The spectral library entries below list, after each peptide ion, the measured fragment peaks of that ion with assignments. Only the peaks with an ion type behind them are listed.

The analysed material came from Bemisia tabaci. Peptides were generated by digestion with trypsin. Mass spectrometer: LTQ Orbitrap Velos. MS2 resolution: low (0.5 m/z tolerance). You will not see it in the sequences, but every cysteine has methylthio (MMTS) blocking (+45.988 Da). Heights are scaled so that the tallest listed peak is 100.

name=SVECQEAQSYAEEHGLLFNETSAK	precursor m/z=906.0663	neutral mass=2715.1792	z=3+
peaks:
<p m="649.39" h="6"/> y6
<p m="673.60" h="7"/> y12++
<p m="704.29" h="8"/> b6-H2O
<p m="722.30" h="6"/> b6
<p m="738.04" h="14"/> y13++
<p m="773.29" h="16"/> y14++
<p m="775.35" h="6"/> b7-H2O
<p m="796.42" h="12"/> y7
<p m="801.15" h="11"/> y21+++
<p m="844.35" h="29"/> y22+++
<p m="855.10" h="26"/> y15++
<p m="898.43" h="11"/> y16++
<p m="953.63" h="17"/> y17-H2O++
<p m="962.55" h="46"/> y17++
<p m="998.07" h="91"/> y18++
<p m="1008.32" h="6"/> b9
<p m="1062.59" h="71"/> y19++
<p m="1079.54" h="8"/> y10
<p m="1117.70" h="9"/> y20-H2O++
<p m="1126.51" h="36"/> y20++
<p m="1201.11" h="92"/> y21++
<p m="1256.73" h="15"/> y22-H2O++
<p m="1265.66" h="100"/> y22++
Certainty: firm

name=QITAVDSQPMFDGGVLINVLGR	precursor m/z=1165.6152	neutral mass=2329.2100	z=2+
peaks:
<p m="558.29" h="16"/> y5
<p m="610.34" h="3"/> b6-H2O
<p m="671.50" h="7"/> y6
<p m="784.53" h="17"/> y7
<p m="808.38" h="2"/> y15++
<p m="825.41" h="9"/> b8-H2O
<p m="843.48" h="7"/> b8
<p m="883.59" h="3"/> y8
<p m="997.56" h="14"/> y10
<p m="998.48" h="3"/> y10 isotope
<p m="1112.65" h="14"/> y11
<p m="1259.61" h="9"/> y12
<p m="1260.65" h="2"/> y12 isotope
<p m="1315.59" h="4"/> b12-H2O
<p m="1333.38" h="4"/> b12
<p m="1447.52" h="4"/> b14
<p m="1469.60" h="2"/> y14-H2O
<p m="1487.63" h="100"/> y14
<p m="1488.70" h="26"/> y14 isotope
<p m="1528.70" h="2"/> b15-H2O
<p m="1615.76" h="2"/> y15
<p m="1642.58" h="3"/> b16-NH3
<p m="1659.64" h="3"/> b16
<p m="1702.65" h="12"/> y16
<p m="1703.78" h="4"/> y16 isotope
<p m="1754.75" h="3"/> b17-H2O
<p m="1772.67" h="8"/> b17
<p m="1773.74" h="4"/> b17 isotope
<p m="1800.76" h="3"/> y17-NH3
<p m="1817.76" h="18"/> y17
<p m="1818.79" h="8"/> y17 isotope
<p m="1968.85" h="3"/> b19-NH3
Certainty: firm

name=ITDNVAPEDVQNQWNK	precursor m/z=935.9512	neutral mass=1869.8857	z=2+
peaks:
<p m="447.41" h="4"/> y3
<p m="515.25" h="3"/> a5
<p m="526.29" h="6"/> b5-NH3
<p m="543.20" h="7"/> b5
<p m="544.22" h="2"/> b5 isotope
<p m="596.25" h="5"/> b6-H2O
<p m="597.26" h="13"/> b6-NH3
<p m="598.34" h="3"/> b6-NH3 isotope
<p m="614.30" h="16"/> b6
<p m="615.28" h="2"/> b6 isotope
<p m="629.43" h="3"/> y10++
<p m="689.29" h="5"/> y5
<p m="690.43" h="2"/> y5 isotope
<p m="817.35" h="6"/> y6
<p m="818.46" h="2"/> y6 isotope
<p m="828.97" h="2"/> y14++
<p m="916.39" h="4"/> y7
<p m="1031.30" h="5"/> y8
<p m="1054.47" h="2"/> b10
<p m="1182.43" h="2"/> b11
<p m="1239.44" h="2"/> y10-H2O
<p m="1240.39" h="8"/> y10-NH3
<p m="1241.35" h="2"/> y10-NH3 isotope
<p m="1257.41" h="100"/> y10
<p m="1258.38" h="49"/> y10 isotope
<p m="1311.48" h="2"/> y11-NH3
<p m="1328.42" h="45"/> y11
<p m="1329.44" h="26"/> y11 isotope
<p m="1427.51" h="2"/> y12
<p m="1610.54" h="2"/> b14
Certainty: firm

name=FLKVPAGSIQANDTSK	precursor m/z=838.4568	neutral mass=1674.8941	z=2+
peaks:
<p m="389.46" h="5"/> b3
<p m="470.40" h="7"/> b4-H2O
<p m="488.33" h="39"/> b4
<p m="489.31" h="5"/> b4 isotope
<p m="557.32" h="2"/> a5
<p m="594.94" h="4"/> y12++
<p m="635.33" h="3"/> y6
<p m="636.38" h="1"/> y6 isotope
<p m="644.42" h="3"/> y13++
<p m="708.50" h="12"/> y14++
<p m="1020.40" h="4"/> y10
<p m="1021.49" h="1"/> y10 isotope
<p m="1170.43" h="12"/> y12-H2O
<p m="1171.44" h="24"/> y12-NH3
<p m="1172.43" h="22"/> y12-NH3 isotope
<p m="1188.43" h="100"/> y12
<p m="1189.41" h="38"/> y12 isotope
<p m="1287.45" h="12"/> y13
<p m="1288.49" h="5"/> y13 isotope
<p m="1341.53" h="2"/> b13
<p m="1342.59" h="1"/> b13 isotope
Certainty: firm